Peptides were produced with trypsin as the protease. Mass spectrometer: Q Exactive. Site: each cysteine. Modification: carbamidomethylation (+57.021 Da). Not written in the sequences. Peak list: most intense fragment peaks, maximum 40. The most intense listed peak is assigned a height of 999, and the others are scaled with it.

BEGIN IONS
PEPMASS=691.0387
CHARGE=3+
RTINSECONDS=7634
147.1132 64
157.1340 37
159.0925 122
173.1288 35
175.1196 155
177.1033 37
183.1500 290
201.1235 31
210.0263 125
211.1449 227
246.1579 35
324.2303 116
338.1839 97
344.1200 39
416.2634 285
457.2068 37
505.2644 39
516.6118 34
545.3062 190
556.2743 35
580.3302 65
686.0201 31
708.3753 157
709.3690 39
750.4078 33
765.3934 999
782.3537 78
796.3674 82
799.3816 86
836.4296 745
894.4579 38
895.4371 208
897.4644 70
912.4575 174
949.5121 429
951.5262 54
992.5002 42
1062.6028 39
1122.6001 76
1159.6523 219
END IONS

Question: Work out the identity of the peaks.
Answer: W immonium at 159.0925, y1 at 175.1196, LP-CO internal at 183.1500, LP internal at 211.1449, y2 at 246.1579, LPI internal at 324.2303, DNN internal at 344.1200, y4 at 416.2634, DNNL internal at 457.2068, y5 at 545.3062, b5 at 556.2743, y11^2+ at 580.3302, y6 at 708.3753, y7 at 765.3934, b7-NH3 at 782.3537, b7 at 799.3816, y8 at 836.4296, b8-H2O at 894.4579, b8-NH3 at 895.4371, b8 at 912.4575, y9 at 949.5121, y10 at 1062.6028, b10 at 1122.6001, y11 at 1159.6523

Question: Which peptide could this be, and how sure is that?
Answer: VDNNLWGLPILAGYEGLAR
ID confidence: 99%